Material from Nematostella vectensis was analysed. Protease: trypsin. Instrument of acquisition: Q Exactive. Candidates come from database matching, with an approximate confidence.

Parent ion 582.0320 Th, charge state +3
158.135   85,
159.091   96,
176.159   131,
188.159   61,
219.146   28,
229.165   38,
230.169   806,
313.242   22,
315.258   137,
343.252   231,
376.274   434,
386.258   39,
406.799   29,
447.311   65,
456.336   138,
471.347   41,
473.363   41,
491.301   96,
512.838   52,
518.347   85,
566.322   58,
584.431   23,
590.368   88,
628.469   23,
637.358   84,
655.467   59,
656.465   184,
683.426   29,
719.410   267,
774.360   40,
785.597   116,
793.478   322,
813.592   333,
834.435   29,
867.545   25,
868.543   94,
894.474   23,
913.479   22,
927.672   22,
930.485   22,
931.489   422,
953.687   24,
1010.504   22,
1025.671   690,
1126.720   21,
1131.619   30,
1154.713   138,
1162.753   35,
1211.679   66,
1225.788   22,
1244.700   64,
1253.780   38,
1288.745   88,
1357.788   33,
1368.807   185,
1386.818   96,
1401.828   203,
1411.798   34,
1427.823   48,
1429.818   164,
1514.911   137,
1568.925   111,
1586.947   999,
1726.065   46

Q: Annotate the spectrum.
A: 376.27 y1, 491.30 y2, 590.37 y3, 719.41 y4, 834.44 y5, 931.49 y6, 1288.75 y7, 1401.83 y8, 343.25 b1, 456.34 b2, 813.59 b3, 1025.67 b5, 1154.71 b6, 1253.78 b7, 1368.81 b8, 913.48 y6-H2O, 447.31 b4-NH3 2+, 315.26 a1, 785.60 a3, 1126.72 a6, 1225.79 a7, 471.35 int(LK(tmt)), 683.43 int(LK(tmt)PD), 230.17 tag ion

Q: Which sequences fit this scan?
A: (tmt)-ILK(tmt)PDEVDK(tmt)
Est. probability: 99%

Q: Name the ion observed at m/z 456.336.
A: It is b2 at m/z 456.336: the first 2 residues (IL), charge 1+.

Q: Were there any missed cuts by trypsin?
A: No, none.

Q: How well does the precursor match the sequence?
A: Theory gives m/z 582.0323; the error is then -0.5 ppm.